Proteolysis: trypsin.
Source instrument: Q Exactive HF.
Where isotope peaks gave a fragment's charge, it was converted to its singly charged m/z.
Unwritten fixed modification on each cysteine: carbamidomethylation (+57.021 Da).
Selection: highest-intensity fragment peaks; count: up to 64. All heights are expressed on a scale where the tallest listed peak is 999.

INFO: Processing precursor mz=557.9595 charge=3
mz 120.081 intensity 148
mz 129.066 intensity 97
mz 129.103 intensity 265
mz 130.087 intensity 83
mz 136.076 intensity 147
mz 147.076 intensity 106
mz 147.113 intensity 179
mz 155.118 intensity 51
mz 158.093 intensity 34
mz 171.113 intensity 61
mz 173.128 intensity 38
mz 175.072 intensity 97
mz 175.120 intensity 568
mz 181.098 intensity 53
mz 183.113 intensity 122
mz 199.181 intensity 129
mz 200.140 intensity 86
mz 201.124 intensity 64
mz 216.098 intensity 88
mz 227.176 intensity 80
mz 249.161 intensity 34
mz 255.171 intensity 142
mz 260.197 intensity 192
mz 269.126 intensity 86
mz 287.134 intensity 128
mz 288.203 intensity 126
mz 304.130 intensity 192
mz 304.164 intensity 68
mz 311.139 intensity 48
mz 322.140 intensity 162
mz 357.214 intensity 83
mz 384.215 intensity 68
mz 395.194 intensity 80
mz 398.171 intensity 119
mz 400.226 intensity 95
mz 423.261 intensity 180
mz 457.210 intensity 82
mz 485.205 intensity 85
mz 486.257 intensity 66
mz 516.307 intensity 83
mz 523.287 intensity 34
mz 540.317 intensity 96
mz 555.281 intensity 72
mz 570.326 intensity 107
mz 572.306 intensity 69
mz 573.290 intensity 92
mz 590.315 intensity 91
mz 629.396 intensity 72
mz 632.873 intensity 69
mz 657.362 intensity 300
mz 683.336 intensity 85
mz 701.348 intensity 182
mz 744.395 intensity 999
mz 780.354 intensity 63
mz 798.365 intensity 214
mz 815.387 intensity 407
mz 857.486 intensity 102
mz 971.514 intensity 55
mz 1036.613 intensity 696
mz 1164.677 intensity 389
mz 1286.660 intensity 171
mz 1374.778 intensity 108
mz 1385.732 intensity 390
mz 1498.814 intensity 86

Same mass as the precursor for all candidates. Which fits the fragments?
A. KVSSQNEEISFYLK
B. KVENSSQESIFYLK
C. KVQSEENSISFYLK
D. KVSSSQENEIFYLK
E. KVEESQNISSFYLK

E, peptide KVEESQNISSFYLK. The matched b and y ions number 5 for A, 5 for B, 11 for C, 4 for D and 13 for E.

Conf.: confident
Peak identities:
imm F 120.081
y1-H2O 129.103
y1-NH3 130.087
imm Y 136.076
y1 147.113
y2 260.197
internal-SSF-H2O 304.130
internal-SSF 322.140
b3 357.214
internal-SFY 398.171
y3 423.261
internal-SSFY 485.205
b4 486.257
b5-H2O 555.281
y4 570.326
b5 573.290
y5 657.362
b6-H2O 683.336
b6 701.348
y6 744.395
b7-NH3 798.365
b7 815.387
y7 857.486
y8 971.514